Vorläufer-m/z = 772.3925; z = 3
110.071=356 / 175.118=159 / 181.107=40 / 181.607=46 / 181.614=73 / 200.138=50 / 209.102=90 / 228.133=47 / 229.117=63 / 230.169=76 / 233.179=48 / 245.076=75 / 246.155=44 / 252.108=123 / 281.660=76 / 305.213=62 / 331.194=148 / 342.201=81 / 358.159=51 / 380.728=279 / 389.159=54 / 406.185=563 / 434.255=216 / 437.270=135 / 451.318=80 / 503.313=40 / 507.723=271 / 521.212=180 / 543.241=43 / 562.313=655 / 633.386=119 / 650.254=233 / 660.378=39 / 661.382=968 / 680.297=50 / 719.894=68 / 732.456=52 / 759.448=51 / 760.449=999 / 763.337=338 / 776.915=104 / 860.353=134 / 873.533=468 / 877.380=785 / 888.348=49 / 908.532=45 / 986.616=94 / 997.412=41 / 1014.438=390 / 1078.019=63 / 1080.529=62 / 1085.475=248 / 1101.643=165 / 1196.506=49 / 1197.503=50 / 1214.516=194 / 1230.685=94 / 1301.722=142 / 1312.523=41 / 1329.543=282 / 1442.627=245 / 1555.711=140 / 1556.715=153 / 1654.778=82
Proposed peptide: (+304.21)-EQVVILDEAHNIEDC(+57.02)AR - 99%
Chemical formula: C91[13C]7H160N26[15N]2O34S; Calculated monoisotopic mass: 2314.1548 Da; Intensity explained: 88%; Backbone bonds with an ion: 16 of 16; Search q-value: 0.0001; Protein match: Fanconi anemia group J protein (BRIP1, Q9BX63)
Marked peaks:
110.071: imm(H)
175.118: y1
181.107: int. AH-CO
200.138: int. QV-CO
209.102: int. AH
228.133: int. QV
229.117: int. LD
245.076: int. DE
246.155: y2
252.108: int. HN
305.213: cleaved tag
342.201: int. ILD
358.159: int. LDE
389.159: y3-NH3
406.185: y3
434.255: b1
507.723: y8++
521.212: y4
543.241: y9++
562.313: b2
633.386: a3
650.254: y5
661.382: b3
719.894: b10++
732.456: a4
760.449: b4
763.337: y6
776.915: b11++
860.353: y7-NH3
873.533: b5
877.380: y7
986.616: b6
997.412: y8-NH3
1014.438: y8
1085.475: y9
1101.643: b7
1196.506: y10-H2O
1197.503: y10-H2O M+1
1214.516: y10
1230.685: b8
1301.722: b9
1312.523: y11-NH3
1329.543: y11
1442.627: y12
1555.711: y13
1556.715: y13 M+1
1654.778: y14

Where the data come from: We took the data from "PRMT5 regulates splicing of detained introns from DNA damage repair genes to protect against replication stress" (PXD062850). The biological source of the sample is Homo sapiens. The study asks why Merkel cell carcinoma cells are sensitive to PRMT5 inhibition. Cells were treated with a PRMT5 inhibitor for 4, 8 or 12 days and profiled by multiplexed TMT proteomics, alongside CRISPR screening and transcriptome analysis of detained intron splicing. Recorded for this sample: material: Merkel cell carcinoma cells. Proteolytic enzyme: trypsin. The instrument was Orbitrap Eclipse, and the fragmentation method was HCD.